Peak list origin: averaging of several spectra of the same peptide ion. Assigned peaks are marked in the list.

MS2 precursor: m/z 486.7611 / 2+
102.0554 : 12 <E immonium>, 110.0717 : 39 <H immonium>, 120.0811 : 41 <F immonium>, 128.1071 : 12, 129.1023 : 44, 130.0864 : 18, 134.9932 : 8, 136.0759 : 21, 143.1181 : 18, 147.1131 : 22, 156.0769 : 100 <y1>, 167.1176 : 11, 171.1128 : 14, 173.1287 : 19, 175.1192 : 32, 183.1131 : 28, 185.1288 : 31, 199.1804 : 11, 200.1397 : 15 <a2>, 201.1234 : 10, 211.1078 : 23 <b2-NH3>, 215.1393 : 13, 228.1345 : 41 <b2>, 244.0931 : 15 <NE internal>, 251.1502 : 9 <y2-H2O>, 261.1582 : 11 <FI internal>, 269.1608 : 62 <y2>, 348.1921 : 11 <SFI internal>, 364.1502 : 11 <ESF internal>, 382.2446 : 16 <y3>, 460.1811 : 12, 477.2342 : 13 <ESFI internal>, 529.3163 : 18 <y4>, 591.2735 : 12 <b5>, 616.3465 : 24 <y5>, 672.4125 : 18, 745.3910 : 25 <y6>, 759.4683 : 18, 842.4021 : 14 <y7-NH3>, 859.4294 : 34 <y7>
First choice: INESFIIH
How sure: 99%
Formula: C45H69N11O13
Monoisotopic mass: 971.5076 Da
Cleavages seen: 7 of 7
Order not fixed by the main ion series: none

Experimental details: Origin (species): Escherichia coli. The experiment used HCD for fragmentation.